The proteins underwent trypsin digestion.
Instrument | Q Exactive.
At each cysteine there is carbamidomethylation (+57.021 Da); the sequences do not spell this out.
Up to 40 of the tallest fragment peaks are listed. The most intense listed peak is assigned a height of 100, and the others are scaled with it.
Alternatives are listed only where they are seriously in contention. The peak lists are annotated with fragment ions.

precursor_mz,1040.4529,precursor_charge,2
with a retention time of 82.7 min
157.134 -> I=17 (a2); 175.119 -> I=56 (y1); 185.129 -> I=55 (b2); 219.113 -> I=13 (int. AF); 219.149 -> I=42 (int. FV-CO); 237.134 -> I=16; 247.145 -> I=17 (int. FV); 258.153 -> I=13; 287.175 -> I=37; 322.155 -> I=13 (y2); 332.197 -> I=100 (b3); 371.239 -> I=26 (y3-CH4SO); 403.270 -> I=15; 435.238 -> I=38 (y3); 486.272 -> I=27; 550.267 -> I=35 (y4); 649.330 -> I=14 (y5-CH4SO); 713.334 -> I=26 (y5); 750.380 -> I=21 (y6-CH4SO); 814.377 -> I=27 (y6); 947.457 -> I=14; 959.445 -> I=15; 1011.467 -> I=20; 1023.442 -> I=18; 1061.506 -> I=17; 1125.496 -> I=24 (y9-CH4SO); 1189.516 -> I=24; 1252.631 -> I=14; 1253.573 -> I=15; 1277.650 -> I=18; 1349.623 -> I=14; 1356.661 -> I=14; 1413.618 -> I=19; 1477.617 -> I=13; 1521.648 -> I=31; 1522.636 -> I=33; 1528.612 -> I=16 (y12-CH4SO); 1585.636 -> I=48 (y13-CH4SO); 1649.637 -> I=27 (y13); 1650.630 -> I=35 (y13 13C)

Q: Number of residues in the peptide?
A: The peptide has 17 residues.

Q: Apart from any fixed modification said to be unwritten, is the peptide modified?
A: Yep: oxidation on M11 and oxidation on M16.

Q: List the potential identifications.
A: LAFVGDCQNNM(+15.99)TYDLM(+15.99)R (high)

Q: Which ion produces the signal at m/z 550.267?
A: mz=550.267; ion=y4; description=the last 4 residues (DLMR), charge 1+

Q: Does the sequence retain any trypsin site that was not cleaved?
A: No site was missed.